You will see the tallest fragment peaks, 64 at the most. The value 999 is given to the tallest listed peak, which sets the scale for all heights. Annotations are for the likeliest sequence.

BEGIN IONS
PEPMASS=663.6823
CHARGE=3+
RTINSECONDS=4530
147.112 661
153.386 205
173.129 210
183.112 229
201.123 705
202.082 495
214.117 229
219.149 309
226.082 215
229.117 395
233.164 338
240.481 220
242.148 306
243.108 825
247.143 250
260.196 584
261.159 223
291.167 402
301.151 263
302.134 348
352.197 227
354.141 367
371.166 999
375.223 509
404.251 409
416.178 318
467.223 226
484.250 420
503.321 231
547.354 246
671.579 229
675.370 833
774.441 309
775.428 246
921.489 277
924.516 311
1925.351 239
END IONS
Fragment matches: 371.17: b3; 675.37: y6; 243.11: b2; 201.12: internal DL-CO; 147.11: y1; 260.20: y2; 375.22: y3; 202.08: internal NS; 484.25: b4; 229.12: internal DL; 354.14: b3-NH3; 302.13: internal SVD; 233.16: internal IF-CO; 416.18: internal NSVD; 219.15: internal FV-CO; 242.15: internal QL; 301.15: internal VNS; 247.14: internal FV; 214.12: internal VN; 467.22: b4-NH3; 261.16: internal IF; 226.08: b2-NH3
Putative peptide: NQQLQDLDIFVNSVDIK
Reliability: about even
Lower-ranked matches: NQQLQDLDLFVNSVDLK [about even]
Leucine and isoleucine cannot be told apart here.

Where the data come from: The proteins underwent trypsin digestion. The spectra were recorded with HCD fragmentation.